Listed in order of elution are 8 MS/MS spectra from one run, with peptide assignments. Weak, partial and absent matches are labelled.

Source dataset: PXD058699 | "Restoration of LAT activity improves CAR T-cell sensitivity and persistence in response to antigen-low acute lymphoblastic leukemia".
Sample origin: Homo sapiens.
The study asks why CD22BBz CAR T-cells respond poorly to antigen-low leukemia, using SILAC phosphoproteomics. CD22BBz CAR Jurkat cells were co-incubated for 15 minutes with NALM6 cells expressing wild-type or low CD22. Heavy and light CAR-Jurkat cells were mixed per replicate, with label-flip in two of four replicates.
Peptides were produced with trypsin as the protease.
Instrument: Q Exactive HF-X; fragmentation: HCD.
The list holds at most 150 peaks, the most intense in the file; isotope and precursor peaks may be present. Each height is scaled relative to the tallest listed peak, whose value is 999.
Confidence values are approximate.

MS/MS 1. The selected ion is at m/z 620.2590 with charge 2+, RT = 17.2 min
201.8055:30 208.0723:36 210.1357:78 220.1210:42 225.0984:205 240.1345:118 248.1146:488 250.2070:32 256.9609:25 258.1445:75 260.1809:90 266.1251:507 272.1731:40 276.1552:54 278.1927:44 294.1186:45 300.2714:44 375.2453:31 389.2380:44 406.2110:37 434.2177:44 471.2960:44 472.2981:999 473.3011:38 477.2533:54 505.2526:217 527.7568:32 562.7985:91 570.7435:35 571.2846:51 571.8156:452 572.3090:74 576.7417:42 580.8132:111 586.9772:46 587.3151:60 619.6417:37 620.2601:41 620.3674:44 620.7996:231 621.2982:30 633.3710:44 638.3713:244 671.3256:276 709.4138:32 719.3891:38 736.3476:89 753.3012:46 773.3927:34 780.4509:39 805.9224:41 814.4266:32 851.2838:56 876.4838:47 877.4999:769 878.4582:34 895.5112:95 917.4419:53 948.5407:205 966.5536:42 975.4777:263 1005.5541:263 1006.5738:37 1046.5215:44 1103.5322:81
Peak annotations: b2 (225.0984); y2-H2O (258.1445); y2 (276.1552); b3-H3PO4 (294.1186); y3 (389.2380); y9-H3PO4++ (527.7568); y9++ (576.7417); prec++ (620.2601); y6 (719.3891); b7-H3PO4 (753.3012); b7 (851.2838); y8-H3PO4 (917.4419)
Interpretation: SHS(+79.97)EC(+57.02)GIIEK
Probability: 90%
Modified residues: phosphorylation on S3 and carbamidomethylation on C5 | Precursor mass error: +2.6 ppm | Observed mass: 1238.503 Da

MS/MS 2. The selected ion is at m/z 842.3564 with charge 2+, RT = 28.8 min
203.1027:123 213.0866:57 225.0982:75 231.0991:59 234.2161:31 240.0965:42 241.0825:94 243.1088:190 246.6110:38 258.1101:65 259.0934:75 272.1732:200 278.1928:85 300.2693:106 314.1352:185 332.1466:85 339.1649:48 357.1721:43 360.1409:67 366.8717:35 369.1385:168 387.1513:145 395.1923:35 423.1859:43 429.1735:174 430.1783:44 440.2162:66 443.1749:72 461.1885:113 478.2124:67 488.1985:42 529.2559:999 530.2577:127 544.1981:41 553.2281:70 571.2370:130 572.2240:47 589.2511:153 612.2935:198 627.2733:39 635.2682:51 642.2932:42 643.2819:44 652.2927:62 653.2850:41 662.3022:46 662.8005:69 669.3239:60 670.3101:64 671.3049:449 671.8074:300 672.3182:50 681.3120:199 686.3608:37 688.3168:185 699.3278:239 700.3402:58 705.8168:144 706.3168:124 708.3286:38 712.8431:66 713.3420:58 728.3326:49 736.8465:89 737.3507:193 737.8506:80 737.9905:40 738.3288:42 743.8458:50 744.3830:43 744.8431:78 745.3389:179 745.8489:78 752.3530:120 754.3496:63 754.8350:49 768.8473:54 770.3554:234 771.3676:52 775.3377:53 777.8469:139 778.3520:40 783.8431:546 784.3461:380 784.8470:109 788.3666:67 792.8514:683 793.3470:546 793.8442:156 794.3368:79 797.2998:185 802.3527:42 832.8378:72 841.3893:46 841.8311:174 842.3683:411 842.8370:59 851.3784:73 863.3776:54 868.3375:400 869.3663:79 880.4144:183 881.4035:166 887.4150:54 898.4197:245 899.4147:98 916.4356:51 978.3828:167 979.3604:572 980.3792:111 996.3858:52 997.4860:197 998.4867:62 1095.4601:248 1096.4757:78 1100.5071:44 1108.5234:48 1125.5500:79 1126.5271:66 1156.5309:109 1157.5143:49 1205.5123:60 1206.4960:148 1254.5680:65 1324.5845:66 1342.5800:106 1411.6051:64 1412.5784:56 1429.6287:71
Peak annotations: b2 (203.1027); internal TE-H2O (213.0866); internal TE (231.0991); internal EQ-H2O (240.0965); internal EE-H2O (241.0825); internal EQ (258.1101); internal EE (259.0934); y2 (272.1732); b3-H2O (314.1352); b3 (332.1466); internal TEE (360.1409); internal EEQ-H2O (369.1385); internal EEQ (387.1513); b4-H2O (443.1749); b4 (461.1885); internal TEEQ (488.1985); y4 (529.2559); y4 isotope (530.2577); b5-H2O (571.2370); b5-NH3 (572.2240); b5 (589.2511); y5-H3PO4 (612.2935); b6-H2O (670.3101); b6 (688.3168); y6-H3PO4 (699.3278); y7-H3PO4 (770.3554); y6 (797.2998); y7 (868.3375); b8 (887.4150); y8-H3PO4 (898.4197); y8-H2O (978.3828); y8-NH3 (979.3604); y8 (996.3858); y9-H3PO4 (997.4860); y9-H3PO4 isotope (998.4867); y9 (1095.4601); y10-H3PO4 (1125.5500); y10-H2O (1205.5123); y10-NH3 (1206.4960); y11-H3PO4 (1254.5680); b13-H3PO4 (1411.6051)
Interpretation: TTEEQVQAST(+79.97)PC(+57.02)PR
Probability: 98%
Modified residues: phosphorylation on T10 and carbamidomethylation on C12 | Precursor mass error: +0.7 ppm | Observed mass: 1682.698 Da

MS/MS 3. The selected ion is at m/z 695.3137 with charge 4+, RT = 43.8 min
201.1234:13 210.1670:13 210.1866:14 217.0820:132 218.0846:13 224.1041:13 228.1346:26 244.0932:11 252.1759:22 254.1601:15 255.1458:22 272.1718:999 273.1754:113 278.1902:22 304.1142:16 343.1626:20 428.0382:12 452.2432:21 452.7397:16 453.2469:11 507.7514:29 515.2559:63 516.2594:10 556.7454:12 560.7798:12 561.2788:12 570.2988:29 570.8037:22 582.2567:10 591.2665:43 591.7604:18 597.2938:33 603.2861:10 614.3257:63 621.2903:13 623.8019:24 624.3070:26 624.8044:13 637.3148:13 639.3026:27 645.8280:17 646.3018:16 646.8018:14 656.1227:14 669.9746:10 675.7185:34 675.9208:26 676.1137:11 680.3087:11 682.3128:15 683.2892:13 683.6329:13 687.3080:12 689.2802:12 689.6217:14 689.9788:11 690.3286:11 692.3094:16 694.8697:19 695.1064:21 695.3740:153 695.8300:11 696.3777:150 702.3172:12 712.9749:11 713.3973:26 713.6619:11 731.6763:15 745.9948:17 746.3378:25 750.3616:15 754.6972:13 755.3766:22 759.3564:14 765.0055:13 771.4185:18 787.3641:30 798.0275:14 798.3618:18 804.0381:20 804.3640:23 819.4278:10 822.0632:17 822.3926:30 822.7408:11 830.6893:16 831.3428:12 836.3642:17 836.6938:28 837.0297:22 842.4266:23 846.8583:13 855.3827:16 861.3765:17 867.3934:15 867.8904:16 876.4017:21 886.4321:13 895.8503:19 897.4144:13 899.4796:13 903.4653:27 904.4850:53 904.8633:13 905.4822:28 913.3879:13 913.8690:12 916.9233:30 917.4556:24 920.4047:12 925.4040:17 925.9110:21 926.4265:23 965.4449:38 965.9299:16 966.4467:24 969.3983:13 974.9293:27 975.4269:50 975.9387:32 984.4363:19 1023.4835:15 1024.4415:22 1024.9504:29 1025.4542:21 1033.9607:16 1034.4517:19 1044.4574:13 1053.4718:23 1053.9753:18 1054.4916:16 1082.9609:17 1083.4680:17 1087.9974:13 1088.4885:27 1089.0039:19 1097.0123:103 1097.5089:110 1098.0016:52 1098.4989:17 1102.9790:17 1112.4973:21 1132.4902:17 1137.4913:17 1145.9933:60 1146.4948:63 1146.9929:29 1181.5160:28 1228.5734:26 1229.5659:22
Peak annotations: b2 (217.0820); b2 isotope (218.0846); internal VGA (228.1346); internal GAD (244.0932); y2-H2O (254.1601); y2-NH3 (255.1458); y2 (272.1718); y2 isotope (273.1754); b3 (304.1142); internal VGAD (343.1626); y5 (515.2559); y5 isotope (516.2594); b10++ (556.7454); b11-H3PO4++ (591.2665); y6-NH3 (597.2938); y6 (614.3257); b18+++ (689.2802); y7 (713.3973); y14++ (750.3616); b22+++ (798.0275); b22+++ isotope (798.3618); b23+++ (836.3642); b23+++ isotope (836.6938); b23+++ 2nd isotope (837.0297); y8 (842.4266); b16-H2O++ (895.8503); b16++ (904.8633); b9 (975.4269); b18-H3PO4++ (984.4363); b19-H3PO4++ (1033.9607); b19++ (1082.9609); b19++ isotope (1083.4680); b10 (1112.4973); b20++ (1132.4902); b11-H3PO4 (1181.5160)
Interpretation: SESGTDLREHS(+79.97)PSESEKEVVGADPR
Probability: 95%
Modified residues: phosphorylation on S11 | Precursor mass error: +4.2 ppm | Observed mass: 2777.226 Da

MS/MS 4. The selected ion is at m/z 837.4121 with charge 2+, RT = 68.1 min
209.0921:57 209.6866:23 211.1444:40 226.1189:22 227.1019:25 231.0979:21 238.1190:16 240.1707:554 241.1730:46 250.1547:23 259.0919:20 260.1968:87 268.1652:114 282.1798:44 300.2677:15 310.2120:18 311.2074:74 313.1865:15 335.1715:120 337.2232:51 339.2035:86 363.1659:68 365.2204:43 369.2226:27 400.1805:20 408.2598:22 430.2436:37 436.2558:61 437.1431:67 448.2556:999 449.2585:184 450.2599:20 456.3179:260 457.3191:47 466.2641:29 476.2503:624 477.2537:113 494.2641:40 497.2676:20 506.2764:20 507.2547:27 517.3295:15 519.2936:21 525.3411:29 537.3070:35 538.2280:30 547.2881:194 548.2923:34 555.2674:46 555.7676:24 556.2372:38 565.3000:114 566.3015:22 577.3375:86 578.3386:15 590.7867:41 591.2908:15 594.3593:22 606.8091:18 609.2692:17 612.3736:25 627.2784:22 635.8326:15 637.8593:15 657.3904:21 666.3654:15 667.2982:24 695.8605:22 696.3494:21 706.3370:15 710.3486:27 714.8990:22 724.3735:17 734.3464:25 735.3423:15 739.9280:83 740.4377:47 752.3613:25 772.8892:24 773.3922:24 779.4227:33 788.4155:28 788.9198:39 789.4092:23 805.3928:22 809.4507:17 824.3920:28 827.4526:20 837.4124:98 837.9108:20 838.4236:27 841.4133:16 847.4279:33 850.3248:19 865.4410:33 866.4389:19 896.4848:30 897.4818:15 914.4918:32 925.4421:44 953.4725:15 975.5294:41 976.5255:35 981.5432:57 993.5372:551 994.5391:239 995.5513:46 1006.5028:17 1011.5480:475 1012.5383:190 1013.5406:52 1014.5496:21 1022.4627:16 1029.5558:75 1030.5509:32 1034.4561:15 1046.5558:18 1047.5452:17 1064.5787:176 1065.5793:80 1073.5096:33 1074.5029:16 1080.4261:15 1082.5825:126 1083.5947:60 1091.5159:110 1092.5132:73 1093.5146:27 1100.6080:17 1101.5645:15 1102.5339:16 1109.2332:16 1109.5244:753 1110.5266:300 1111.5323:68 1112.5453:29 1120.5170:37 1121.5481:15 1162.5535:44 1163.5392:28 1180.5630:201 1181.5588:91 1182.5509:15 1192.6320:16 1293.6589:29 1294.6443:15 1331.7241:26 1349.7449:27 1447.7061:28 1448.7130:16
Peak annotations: b2-H2O (209.0921); internal PI (211.1444); b2 (227.1019); y2 (260.1968); internal GPI (268.1652); internal PIA (282.1798); internal PVL (310.2120); internal GPIA (339.2035); b4-H2O (363.1659); internal PGPI (365.2204); internal PSTN (400.1805); internal PGPIA (436.2558); y4 (456.3179); y4 isotope (457.3191); a5 (466.2641); b5-H2O (476.2503); b5-H2O isotope (477.2537); b5 (494.2641); y10-H3PO4++ (506.2764); y5-H3PO4 (525.3411); a6 (537.3070); b6-H2O (547.2881); b6-H2O isotope (548.2923); y10++ (555.2674); y10++ isotope (555.7676); b6 (565.3000); b6 isotope (566.3015); y11++ (590.7867); y11++ isotope (591.2908); y6-H3PO4 (612.3736); y13++ (695.8605); y6 (710.3486); y14++ (724.3735); y15++ (772.8892); y15++ isotope (773.3922); prec-H3PO4++ (788.4155); prec-H3PO4++ isotope (788.9198); y7 (824.3920); y8-H3PO4 (827.4526); prec++ (837.4124); prec++ isotope (837.9108); y9-H3PO4 (914.4918); y8 (925.4421); y10-H3PO4 (1011.5480); y11-H3PO4 (1082.5825); y11-H3PO4 isotope (1083.5947); y10-H2O (1091.5159); y10-H2O isotope (1092.5132); y10-H2O 2nd isotope (1093.5146); y10 (1109.5244); y10 isotope (1110.5266); y10 2nd isotope (1111.5323); y10 3rd isotope (1112.5453); b12-H3PO4 (1120.5170); y11-H2O (1162.5535); y11-NH3 (1163.5392); y11 (1180.5630); y11 isotope (1181.5588); y12 (1293.6589); y14-H3PO4 (1349.7449); y14 (1447.7061); y14 isotope (1448.7130)
Interpretation: EPGPIAPSTNSS(+79.97)PVLK
Probability: 85%
Other contenders: EPGPIAPSTNS(+79.97)SPVLK - 15%
The site of the modification is ambiguous.
Modified residues: phosphorylation on S12 | Precursor mass error: +1.4 ppm | Observed mass: 1672.810 Da

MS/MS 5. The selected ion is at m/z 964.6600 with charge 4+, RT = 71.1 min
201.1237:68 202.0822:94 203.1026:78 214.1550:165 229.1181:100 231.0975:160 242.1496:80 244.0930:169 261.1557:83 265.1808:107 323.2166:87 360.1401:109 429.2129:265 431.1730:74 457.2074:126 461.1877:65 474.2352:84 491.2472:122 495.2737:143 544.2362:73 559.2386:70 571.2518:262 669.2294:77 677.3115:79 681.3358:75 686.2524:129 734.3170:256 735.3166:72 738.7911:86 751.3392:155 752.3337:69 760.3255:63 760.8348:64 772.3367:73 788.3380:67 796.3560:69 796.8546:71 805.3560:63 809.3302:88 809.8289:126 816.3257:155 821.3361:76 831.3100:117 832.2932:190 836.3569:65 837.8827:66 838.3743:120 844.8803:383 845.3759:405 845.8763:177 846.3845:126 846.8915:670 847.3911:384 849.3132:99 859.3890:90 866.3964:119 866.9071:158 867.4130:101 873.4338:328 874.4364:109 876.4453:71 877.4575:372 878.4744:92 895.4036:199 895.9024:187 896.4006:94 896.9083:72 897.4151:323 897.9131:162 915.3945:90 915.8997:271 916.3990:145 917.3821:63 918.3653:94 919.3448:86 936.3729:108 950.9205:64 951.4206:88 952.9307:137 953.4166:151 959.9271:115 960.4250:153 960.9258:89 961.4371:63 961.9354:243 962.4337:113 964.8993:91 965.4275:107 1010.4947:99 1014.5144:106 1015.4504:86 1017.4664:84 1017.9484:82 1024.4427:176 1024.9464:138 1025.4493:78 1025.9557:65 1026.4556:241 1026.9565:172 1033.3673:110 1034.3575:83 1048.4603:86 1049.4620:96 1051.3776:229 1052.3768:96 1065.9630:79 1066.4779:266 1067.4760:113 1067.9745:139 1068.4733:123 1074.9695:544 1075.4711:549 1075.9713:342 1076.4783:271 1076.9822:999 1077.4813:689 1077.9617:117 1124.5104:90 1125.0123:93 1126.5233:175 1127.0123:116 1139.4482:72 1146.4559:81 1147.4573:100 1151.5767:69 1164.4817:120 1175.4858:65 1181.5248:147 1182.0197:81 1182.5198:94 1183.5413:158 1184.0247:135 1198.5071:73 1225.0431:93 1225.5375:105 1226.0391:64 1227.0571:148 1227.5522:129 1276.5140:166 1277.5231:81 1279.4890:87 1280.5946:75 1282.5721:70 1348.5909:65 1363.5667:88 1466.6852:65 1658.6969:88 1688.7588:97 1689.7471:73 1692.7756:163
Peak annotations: a2 (214.1550); b2 (242.1496); y2 (261.1557); internal TEE (360.1401); internal QSNV (429.2129); internal TEET (461.1877); b4-H3PO4 (474.2352); y4 (491.2472); b5-NH3 (669.2294); y6 (677.3115); b5 (686.2524); b6-H3PO4 (751.3392); y14++ (796.3560); y14++ isotope (796.8546); b6-H2O (831.3100); b6-NH3 (832.2932); b7-H3PO4 (838.3743); y15++ (844.8803); y15++ isotope (845.3759); y15++ 2nd isotope (845.8763); y15++ 3rd isotope (846.3845); b6 (849.3132); y8 (873.4338); y8 isotope (874.4364); y16++ (895.4036); y16++ isotope (895.9024); y16++ 2nd isotope (896.4006); y16++ 3rd isotope (896.9083); y17-H2O++ (950.9205); y17-NH3++ (951.4206); y17++ (959.9271); y17++ isotope (960.4250); y17++ 2nd isotope (960.9258); y9 (1010.4947); y18-H2O++ (1015.4504); y18++ (1024.4427); y18++ isotope (1024.9464); y18++ 2nd isotope (1025.4493); y18++ 3rd isotope (1025.9557); b8-H2O (1033.3673); b8-NH3 (1034.3575); b8 (1051.3776); b8 isotope (1052.3768); y19-H2O++ (1065.9630); b9-H3PO4 (1066.4779); b9-H3PO4 isotope (1067.4760); b9-H3PO4 2nd isotope (1068.4733); y19++ (1074.9695); y19++ isotope (1075.4711); y19++ 2nd isotope (1075.9713); y19++ 3rd isotope (1076.4783); y20++ (1124.5104); y20++ isotope (1125.0123); b9-H2O (1146.4559); b9-H2O isotope (1147.4573); y21++ (1181.5248); y21++ isotope (1182.0197); y21++ 2nd isotope (1182.5198); y22++ (1225.0431); y22++ isotope (1225.5375); y22++ 2nd isotope (1226.0391); b10 (1279.4890); y15 (1688.7588)
Interpretation: QIS(+79.97)YNYSDLDQSNVTEETPEGEEHHPVADTENK
Probability: 85%
Other contenders: QISY(+79.97)NYSDLDQSNVTEETPEGEEHHPVADTENK - 10%
The site of the modification is ambiguous.
Modified residues: phosphorylation on S3 | Precursor mass error: +1.0 ppm | Observed mass: 3854.611 Da

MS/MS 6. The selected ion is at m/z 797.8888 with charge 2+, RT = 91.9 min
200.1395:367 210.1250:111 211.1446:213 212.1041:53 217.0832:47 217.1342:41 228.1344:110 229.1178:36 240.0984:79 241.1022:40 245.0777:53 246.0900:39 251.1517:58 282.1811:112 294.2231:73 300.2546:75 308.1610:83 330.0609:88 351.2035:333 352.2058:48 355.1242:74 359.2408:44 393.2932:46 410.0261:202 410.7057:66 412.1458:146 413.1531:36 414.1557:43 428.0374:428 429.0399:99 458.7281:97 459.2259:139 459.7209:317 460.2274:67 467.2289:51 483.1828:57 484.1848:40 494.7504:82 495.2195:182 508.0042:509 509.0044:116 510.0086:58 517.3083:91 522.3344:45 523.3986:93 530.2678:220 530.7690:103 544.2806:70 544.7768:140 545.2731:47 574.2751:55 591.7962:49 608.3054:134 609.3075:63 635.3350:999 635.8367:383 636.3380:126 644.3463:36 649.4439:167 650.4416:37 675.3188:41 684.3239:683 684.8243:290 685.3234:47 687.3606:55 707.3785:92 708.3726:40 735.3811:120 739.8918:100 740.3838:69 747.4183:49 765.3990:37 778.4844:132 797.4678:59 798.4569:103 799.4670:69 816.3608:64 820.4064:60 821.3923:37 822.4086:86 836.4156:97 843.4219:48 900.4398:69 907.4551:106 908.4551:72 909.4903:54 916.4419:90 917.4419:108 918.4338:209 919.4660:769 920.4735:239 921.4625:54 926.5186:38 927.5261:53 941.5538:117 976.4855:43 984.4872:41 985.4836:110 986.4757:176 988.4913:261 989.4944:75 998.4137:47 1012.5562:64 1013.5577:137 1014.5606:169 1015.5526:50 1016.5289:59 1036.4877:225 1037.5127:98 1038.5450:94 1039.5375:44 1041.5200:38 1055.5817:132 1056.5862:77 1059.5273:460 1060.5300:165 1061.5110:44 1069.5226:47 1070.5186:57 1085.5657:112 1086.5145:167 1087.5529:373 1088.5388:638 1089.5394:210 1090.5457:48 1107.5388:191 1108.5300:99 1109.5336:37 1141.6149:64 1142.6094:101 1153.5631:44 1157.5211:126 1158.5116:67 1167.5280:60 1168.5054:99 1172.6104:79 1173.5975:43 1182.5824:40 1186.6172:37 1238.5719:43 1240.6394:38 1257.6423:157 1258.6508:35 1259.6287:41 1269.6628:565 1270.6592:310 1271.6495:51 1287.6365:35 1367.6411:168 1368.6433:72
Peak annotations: a2 (200.1395); b2-H2O (210.1250); b2 (228.1344); internal PLA (282.1811); b3-NH3 (308.1610); y3 (359.2408); y10-H3PO4++ (494.7504); y5 (517.3083); y11-H3PO4++ (530.2678); y11-H3PO4++ isotope (530.7690); y13-H3PO4++ (635.3350); y13-H3PO4++ isotope (635.8367); y13-H3PO4++ 2nd isotope (636.3380); y13-H2O++ (675.3188); y13++ (684.3239); y13++ isotope (684.8243); y13++ 2nd isotope (685.3234); y7 (735.3811); y8 (822.4086); y9 (919.4660); y9 isotope (920.4735); y10-H3PO4 (988.4913); y10-H3PO4 isotope (989.4944); y11-H3PO4 (1059.5273); y11-H3PO4 isotope (1060.5300); y12-H3PO4 (1172.6104); y13-H3PO4 (1269.6628); y13-H3PO4 isotope (1270.6592); y13 (1367.6411); y13 isotope (1368.6433)
Interpretation: QVPLAS(+79.97)PSSMSAALR
Probability: 98%
Modified residues: phosphorylation on S6 | Precursor mass error: +2.8 ppm | Observed mass: 1593.763 Da

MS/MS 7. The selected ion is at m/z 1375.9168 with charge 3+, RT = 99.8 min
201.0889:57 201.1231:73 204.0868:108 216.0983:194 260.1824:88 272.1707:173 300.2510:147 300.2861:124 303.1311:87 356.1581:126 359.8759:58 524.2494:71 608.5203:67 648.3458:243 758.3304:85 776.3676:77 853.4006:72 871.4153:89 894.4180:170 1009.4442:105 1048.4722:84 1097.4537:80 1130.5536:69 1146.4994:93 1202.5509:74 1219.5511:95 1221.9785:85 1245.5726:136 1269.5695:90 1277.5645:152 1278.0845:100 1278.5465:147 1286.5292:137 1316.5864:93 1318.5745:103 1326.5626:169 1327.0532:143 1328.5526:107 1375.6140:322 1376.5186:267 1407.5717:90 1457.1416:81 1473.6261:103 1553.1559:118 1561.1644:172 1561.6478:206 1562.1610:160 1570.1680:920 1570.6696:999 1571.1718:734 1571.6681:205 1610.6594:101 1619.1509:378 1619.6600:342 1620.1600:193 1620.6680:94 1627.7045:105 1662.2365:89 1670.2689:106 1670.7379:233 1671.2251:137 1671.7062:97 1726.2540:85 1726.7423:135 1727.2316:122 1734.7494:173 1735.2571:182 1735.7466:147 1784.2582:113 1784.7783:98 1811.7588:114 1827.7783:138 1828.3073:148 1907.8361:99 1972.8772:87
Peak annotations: internal SI (201.1231); b2 (216.0983); y2 (272.1707); b3 (303.1311); b4-H2O (356.1581); y5 (648.3458); b8-H2O (758.3304); b9-H2O (871.4153); y7 (894.4180); y8 (1009.4442); y9 (1146.4994); y10 (1245.5726); b24-H3PO4++ (1269.5695); y23-H3PO4++ (1286.5292); y26-H3PO4++ (1457.1416); y13-NH3 (1473.6261); y28-H3PO4++ (1570.1680); y28-H3PO4++ isotope (1570.6696); y28-H3PO4++ 2nd isotope (1571.1718); y28-H3PO4++ 3rd isotope (1571.6681); y28-NH3++ (1610.6594); y28++ (1619.1509); y28++ isotope (1619.6600); y28++ 2nd isotope (1620.1600); y28++ 3rd isotope (1620.6680); y31-H3PO4++ (1734.7494); y31-H3PO4++ isotope (1735.2571); y31-H3PO4++ 2nd isotope (1735.7466); y16-H2O (1811.7588)
Interpretation: SQSASVESIPEVLEEC(+57.02)TS(+79.97)PADHSDSASVHDMDYVNPR
Probability: 30%
Other contenders: SQSASVESIPEVLEEC(+57.02)TSPADHS(+79.97)DSASVHDMDYVNPR - 20%; SQSASVESIPEVLEEC(+57.02)TSPADHSDS(+79.97)ASVHDMDYVNPR - 20%; SQSASVESIPEVLEEC(+57.02)TSPADHSDSAS(+79.97)VHDMDYVNPR - 15%
The site of the modification is ambiguous.
Observed mass: 4124.729 Da

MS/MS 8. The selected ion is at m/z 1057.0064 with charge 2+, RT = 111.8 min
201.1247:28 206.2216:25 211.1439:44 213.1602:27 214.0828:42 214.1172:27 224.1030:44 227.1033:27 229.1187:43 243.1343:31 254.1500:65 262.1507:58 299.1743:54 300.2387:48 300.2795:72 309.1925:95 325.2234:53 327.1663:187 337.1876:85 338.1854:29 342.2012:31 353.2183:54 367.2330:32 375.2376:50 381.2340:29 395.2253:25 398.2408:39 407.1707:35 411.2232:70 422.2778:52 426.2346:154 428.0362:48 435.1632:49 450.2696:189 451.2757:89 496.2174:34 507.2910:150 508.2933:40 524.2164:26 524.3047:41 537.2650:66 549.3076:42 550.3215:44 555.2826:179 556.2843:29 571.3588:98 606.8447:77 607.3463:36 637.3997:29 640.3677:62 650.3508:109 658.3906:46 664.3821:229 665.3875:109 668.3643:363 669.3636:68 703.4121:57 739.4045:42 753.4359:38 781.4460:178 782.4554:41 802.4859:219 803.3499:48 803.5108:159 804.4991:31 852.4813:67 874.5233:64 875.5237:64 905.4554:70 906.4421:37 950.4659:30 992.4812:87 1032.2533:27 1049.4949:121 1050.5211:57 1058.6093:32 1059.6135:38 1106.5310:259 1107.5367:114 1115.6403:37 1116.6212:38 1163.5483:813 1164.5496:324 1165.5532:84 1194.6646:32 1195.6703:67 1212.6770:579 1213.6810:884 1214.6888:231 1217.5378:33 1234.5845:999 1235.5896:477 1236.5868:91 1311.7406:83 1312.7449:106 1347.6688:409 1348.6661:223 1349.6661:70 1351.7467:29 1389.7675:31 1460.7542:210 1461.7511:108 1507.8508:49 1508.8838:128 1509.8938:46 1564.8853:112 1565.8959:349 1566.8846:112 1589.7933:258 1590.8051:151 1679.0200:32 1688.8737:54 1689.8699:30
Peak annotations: internal SI (201.1247); internal IV (213.1602); b3-H3PO4 (214.0828); internal VE (229.1187); internal EL (243.1343); y2 (262.1507); internal IAGG (299.1743); b4-H3PO4 (327.1663); internal IVE (342.2012); y3 (375.2376); b5-H3PO4 (426.2346); a5 (496.2174); b5 (524.2164); b6-H3PO4 (555.2826); b6-H3PO4 isotope (556.2843); y5 (571.3588); y6-H2O (640.3677); y6 (658.3906); b7-H3PO4 (668.3643); b7-H3PO4 isotope (669.3636); b8-H3PO4 (781.4460); b8-H3PO4 isotope (782.4554); b9-H3PO4 (852.4813); y8 (905.4554); b9 (950.4659); y9 (992.4812); y10 (1049.4949); y11 (1106.5310); y11 isotope (1107.5367); y12 (1163.5483); y12 isotope (1164.5496); y12 2nd isotope (1165.5532); y13-NH3 (1217.5378); y13 (1234.5845); y13 isotope (1235.5896); y13 2nd isotope (1236.5868); y14 (1347.6688); y14 isotope (1348.6661); y14 2nd isotope (1349.6661); y15 (1460.7542); y15 isotope (1461.7511); y16 (1589.7933); y16 isotope (1590.8051); y17 (1688.8737); y17 isotope (1689.8699)
Interpretation: S(+79.97)GSIVELIAGGGSSC(+57.02)SPVLSR
Probability: 75%
Other contenders: SGS(+79.97)IVELIAGGGSSC(+57.02)SPVLSR - 20%
The site of the modification is ambiguous.
Observed mass: 2111.998 Da